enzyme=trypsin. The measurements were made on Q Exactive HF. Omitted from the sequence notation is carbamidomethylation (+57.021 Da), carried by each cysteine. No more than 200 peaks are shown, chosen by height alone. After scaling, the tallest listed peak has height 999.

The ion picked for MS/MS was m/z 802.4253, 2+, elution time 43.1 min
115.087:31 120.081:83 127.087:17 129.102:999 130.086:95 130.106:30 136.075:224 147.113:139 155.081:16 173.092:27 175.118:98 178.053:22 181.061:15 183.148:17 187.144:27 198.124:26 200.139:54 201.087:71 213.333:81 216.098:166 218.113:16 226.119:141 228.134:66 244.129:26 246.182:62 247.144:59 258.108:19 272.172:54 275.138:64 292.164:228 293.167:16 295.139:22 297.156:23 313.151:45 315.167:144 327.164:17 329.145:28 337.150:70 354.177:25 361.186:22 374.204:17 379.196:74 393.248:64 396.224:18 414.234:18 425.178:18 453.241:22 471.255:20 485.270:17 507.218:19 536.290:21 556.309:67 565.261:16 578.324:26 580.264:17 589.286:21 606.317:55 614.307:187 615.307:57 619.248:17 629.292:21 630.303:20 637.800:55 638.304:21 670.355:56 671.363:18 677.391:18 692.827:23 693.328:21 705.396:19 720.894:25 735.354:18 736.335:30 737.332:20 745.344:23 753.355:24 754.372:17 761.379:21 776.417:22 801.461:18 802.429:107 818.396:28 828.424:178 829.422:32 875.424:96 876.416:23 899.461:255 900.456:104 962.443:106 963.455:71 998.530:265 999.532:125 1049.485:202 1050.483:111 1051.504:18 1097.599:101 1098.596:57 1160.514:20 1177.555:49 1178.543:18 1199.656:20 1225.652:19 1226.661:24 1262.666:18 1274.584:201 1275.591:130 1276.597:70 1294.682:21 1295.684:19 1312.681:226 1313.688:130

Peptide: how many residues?
A total of 14 residues.

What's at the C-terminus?
K, lysine.

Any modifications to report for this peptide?
No, none.

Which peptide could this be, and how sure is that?
YKSQVVAGTNYFVK
Confidence: 0.99
Could also be: -

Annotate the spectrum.
147.113 = y1, 246.182 = y2, 393.248 = y3, 556.309 = y4, 670.355 = y5, 828.424 = y7, 899.461 = y8, 998.530 = y9, 1097.599 = y10, 1225.652 = y11, 1312.681 = y12, 720.894 = y13 2+, 292.164 = b2, 379.196 = b3, 606.317 = b5, 705.396 = b6, 776.417 = b7, 129.102 = y1-H2O, 130.086 = y1-NH3, 754.372 = y6-NH3, 1294.682 = y12-H2O, 275.138 = b2-NH3, 361.186 = b3-H2O, 578.324 = a5, 802.429 = precursor 2+, 228.134 = internal-VAG, 297.156 = internal-SQV-H2O, 315.167 = internal-SQV, 414.234 = internal-SQVV, 425.178 = internal-NYF, 120.081 = immonium F, 136.075 = immonium Y, 130.106 = y1-H2O iso1, 293.167 = b2 iso1, 671.363 = y5 iso1, 829.422 = y7 iso1, 900.456 = y8 iso1, 999.532 = y9 iso1, 1098.596 = y10 iso1, 1226.661 = y11 iso1, 1295.684 = y12-H2O iso1, 1313.688 = y12 iso1

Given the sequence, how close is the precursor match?
Error in ppm: -2.8 (calculated m/z 802.4276).